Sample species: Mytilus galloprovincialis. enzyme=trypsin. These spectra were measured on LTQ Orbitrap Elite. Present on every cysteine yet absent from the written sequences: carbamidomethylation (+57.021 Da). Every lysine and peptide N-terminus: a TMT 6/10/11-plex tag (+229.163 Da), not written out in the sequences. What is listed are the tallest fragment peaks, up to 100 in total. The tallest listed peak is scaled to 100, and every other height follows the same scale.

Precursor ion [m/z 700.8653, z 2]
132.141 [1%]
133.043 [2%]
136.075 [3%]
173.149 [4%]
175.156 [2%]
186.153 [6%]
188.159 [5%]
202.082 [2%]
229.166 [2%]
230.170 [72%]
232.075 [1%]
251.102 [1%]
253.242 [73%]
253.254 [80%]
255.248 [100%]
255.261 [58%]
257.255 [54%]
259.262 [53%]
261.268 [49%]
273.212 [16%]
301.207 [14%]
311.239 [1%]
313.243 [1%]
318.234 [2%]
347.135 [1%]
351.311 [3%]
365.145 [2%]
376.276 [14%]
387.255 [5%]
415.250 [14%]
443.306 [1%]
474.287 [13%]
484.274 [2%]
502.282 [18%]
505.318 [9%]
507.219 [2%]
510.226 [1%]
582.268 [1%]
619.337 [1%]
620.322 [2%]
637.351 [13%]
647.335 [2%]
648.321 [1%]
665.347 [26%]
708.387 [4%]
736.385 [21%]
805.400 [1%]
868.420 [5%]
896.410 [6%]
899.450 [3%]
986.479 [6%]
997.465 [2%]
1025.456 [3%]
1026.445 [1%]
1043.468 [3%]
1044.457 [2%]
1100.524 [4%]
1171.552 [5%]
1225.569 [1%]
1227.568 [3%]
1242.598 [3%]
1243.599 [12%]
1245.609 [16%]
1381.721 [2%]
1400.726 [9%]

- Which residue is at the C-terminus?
  Residue: lysine (K).

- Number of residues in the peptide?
  8 residues in total.

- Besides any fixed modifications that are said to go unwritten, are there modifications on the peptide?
  None to report.

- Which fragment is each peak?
  y1 +K 376.28 | y2 +E 505.32 | y5 +YAC 899.45 | y6 +S 986.48 | y7 +N 1100.52 | b1 +A 301.21 | b2 +N 415.25 | b3 +S 502.28 | b4 +Y 665.35 | b5 +A 736.39 | b6 +C 896.41 | b7 +E 1025.46 | b3-H2O 484.27 | b4-H2O 647.34 | b4-NH3 648.32 | a1 273.21 | a2 387.26 | a3 474.29 | a4 637.35 | a5 708.39 | a6 868.42 | a7 997.47 | parent 1400.73 | internal NSY-H2O 347.14 | internal NSY 365.15 | imm C(cam) 133.04 | imm Y 136.08 | cleaved tag 230.17

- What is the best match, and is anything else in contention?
  ANSYACEK
Est. probability: 0.99

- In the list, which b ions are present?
  b1, b2, b3, b4, b5, b6 and b7.

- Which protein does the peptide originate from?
  Perilipin-2 (MGAL_10B009849, A0A8B6C3Q2), residues 86 to 93.

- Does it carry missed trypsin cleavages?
  None were missed.

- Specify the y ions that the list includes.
  y1, y2, y5, y6 and y7.